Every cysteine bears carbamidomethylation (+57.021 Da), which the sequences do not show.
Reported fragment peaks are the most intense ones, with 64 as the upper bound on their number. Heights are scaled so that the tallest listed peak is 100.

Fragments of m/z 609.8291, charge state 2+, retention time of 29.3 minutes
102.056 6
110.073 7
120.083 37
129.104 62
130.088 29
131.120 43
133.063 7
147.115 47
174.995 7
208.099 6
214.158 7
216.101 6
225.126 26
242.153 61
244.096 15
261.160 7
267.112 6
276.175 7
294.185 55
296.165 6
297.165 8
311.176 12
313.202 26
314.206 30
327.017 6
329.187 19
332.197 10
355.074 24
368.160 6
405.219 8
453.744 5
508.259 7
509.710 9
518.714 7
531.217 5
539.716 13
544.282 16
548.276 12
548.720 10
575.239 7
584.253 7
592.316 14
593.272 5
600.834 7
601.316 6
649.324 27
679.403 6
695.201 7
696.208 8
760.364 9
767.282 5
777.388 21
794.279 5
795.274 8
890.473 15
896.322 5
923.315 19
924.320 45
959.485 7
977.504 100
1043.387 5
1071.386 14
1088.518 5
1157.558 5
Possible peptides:
* LQSLQTSEANK [confident, 99%]
Modifications: none
Formula: C50H87N15O20
Precursor mass error: +15.1 ppm
Share of listed intensity explained: 48%
Species: Carnobacterium maltaromaticum
Stretches of unproven order: L1-Q2, S7-E8
What each peak is: 102.056 Imm-E | 129.104 y1-18 | 130.088 y1-17 | 147.115 y1 | 214.158 a2 | 216.101 internal-QS | 225.126 b2-17 | 242.153 b2 | 261.160 y2 | 311.176 b3-18 | 329.187 b3 | 332.197 y3 | 544.282 y10-18^2 | 548.276 y5 | 601.316 p-17^2 | 649.324 y6 | 760.364 y7-17 | 777.388 y7 | 890.473 y8 | 959.485 y9-18 | 977.504 y9

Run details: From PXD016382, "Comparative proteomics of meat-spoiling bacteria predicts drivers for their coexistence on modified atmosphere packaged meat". Experimental condition: material: bacterial cells; medium: meat simulation medium; time: exponential growth phase. Proteolytic enzyme: trypsin. For these measurements the instrument was Q Exactive HF-X and fragmentation was done by HCD.